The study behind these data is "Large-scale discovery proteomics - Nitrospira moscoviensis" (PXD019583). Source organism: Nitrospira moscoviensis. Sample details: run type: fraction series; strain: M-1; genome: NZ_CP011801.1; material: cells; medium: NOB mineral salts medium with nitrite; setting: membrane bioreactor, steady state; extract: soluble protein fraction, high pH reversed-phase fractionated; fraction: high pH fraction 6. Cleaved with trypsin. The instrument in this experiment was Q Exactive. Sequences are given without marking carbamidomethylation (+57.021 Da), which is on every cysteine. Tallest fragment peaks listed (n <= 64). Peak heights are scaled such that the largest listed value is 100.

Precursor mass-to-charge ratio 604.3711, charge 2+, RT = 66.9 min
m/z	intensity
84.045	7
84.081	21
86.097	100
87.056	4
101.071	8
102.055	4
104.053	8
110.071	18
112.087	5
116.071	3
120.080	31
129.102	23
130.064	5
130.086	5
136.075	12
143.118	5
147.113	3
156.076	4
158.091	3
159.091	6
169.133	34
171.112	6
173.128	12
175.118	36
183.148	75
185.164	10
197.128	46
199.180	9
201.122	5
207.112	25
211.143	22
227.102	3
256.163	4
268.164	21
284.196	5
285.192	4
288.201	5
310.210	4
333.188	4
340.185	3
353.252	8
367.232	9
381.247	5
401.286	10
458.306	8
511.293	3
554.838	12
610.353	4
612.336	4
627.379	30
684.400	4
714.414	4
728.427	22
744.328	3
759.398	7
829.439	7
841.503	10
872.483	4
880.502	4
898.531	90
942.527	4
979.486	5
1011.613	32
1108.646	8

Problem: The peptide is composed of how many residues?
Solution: Number of residues: 11.

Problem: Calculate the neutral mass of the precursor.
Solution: (m/z − 1.00728) × 2 = 1206.728 Da.

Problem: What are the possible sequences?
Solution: VPIGLTPELIR
Confidence in the match: 0.99

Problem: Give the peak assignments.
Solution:
84.045 immonium E-H2O
86.097 immonium L/I
102.055 immonium E
112.087 immonium R-NH3
143.118 int(IG-CO)
158.091 y1-NH3
169.133 a2
171.112 int(IG)
175.118 y1
183.148 int(PI-CO)
197.128 b2
211.143 int(PI)
227.102 int(PE)
268.164 int(PIG)
284.196 int(IGL)
288.201 y2
310.210 b3
340.185 int(PEL)
367.232 b4
381.247 int(PIGL)
401.286 y3
554.838 y10++
610.353 y5-NH3
627.379 y5
728.427 y6
841.503 y7
898.531 y8
1011.613 y9
Likely interfering peptide: KGVPETFIIDQQGIIR (3+), giving b3 285.192, y4 458.306, b6 612.336, b7 759.398, b8 872.483, y8 942.527